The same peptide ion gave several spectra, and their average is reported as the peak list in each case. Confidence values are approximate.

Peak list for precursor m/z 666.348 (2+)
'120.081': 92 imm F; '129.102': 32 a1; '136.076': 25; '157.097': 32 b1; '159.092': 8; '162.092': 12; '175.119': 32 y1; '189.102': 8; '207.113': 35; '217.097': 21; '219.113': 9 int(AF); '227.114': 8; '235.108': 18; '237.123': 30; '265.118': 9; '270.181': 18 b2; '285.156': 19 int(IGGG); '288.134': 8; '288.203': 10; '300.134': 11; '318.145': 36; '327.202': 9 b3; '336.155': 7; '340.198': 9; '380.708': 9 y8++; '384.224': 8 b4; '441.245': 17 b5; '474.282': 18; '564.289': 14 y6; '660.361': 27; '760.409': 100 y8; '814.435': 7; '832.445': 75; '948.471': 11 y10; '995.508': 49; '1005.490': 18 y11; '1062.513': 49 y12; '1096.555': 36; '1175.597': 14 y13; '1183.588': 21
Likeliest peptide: (carb)-IIGGGMPVGAFGGR
Confidence: 99%
Mods: carbamylation on the N-terminus
Matched intensity: 50%
Bonds covered: 8 of 13
Source protein: Glutamate-1-semialdehyde 2,1-aminomutase (hemL, P23893)
Residues: 266-279
Species: Escherichia coli
Order taken from the database: P7-V8, G9-G13

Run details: The sample was obtained from Escherichia coli. Which fragmentation method? HCD.